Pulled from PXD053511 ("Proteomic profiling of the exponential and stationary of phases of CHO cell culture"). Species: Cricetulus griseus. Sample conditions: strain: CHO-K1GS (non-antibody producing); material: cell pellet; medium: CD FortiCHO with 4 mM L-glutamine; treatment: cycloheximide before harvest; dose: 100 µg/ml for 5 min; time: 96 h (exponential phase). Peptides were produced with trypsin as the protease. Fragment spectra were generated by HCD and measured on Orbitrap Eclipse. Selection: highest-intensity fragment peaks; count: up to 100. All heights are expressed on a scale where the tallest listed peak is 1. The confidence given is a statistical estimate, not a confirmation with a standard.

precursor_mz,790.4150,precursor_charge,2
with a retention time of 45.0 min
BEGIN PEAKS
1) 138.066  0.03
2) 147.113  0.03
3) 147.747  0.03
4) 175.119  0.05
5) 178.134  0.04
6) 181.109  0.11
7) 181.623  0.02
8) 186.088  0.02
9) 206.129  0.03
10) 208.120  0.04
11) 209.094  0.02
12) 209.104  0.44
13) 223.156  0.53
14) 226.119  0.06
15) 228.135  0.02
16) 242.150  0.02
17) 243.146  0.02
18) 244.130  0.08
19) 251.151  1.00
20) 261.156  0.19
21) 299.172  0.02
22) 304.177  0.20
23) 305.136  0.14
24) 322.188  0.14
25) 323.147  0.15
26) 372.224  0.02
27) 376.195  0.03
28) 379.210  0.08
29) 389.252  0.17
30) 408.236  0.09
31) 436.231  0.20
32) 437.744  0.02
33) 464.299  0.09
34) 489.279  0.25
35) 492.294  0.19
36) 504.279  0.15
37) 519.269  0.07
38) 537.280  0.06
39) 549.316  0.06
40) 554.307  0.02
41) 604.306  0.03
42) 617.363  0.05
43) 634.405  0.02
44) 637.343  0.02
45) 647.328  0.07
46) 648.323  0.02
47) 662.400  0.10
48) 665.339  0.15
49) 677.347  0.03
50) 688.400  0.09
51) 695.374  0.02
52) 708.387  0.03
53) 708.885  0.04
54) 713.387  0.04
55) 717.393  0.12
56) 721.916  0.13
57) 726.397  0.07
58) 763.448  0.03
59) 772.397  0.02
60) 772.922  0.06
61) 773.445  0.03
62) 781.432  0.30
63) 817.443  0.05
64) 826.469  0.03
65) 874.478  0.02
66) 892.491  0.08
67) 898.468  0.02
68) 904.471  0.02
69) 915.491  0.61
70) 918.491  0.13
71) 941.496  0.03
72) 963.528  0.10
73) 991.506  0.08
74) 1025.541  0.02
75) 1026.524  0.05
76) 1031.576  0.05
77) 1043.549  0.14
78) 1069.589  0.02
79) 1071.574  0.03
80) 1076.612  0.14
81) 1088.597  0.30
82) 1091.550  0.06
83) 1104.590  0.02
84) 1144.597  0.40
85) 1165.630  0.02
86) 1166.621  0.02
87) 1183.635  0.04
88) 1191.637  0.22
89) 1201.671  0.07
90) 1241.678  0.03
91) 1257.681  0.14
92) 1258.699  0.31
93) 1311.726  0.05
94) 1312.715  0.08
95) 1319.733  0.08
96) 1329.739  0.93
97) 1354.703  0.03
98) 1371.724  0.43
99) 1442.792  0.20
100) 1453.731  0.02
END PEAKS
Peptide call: HANITQPTLDLGSGR [0.99]
Mods: none
Molecular formula: C66H110N22O23
Backbone bonds with an ion: 10 of 14
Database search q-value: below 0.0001
Neutral mass: 1578.815 Da
Stretches of unproven order: H1-A2, P7-T8, G12-G14
Assigned peaks:
175.119 → y1+
181.109 → a2+
209.104 → b2+
299.172 → internal ANI
305.136 → b3-H2O+
323.147 → b3+
376.195 → y4+
408.236 → a4+
436.231 → b4+
489.279 → y5+
519.269 → b5-H2O+
537.280 → b5+
604.306 → y6+
637.343 → a6+
647.328 → b6-H2O+
665.339 → b6+
717.393 → y7+
898.468 → y9-NH3+
915.491 → y9+
1025.541 → y10-H2O+
1026.524 → y10-NH3+
1043.549 → y10+
1091.550 → b10+
1144.597 → y11+
1257.681 → y12+
1354.703 → y13-NH3+
1371.724 → y13+
Likely co-fragmented peptide: HLAGLGLTEAIDKNK/2 at m/z 790.45, with y1+ 147.113, b2+ 251.151, y2+ 261.156, b3+ 322.188, b4+ 379.210, y3+ 389.252, b5+ 492.294, y4+ 504.279, b6+ 549.316, y5+ 617.363, b7+ 662.400, y6+ 688.400, b8+ 763.448, y7+ 817.443, b9+ 892.491, y8+ 918.491, b10+ 963.528, y9+ 1031.576, b11+ 1076.612, y10+ 1088.597, b12+ 1191.637, y12+ 1258.699, b13+ 1319.733, y13+ 1329.739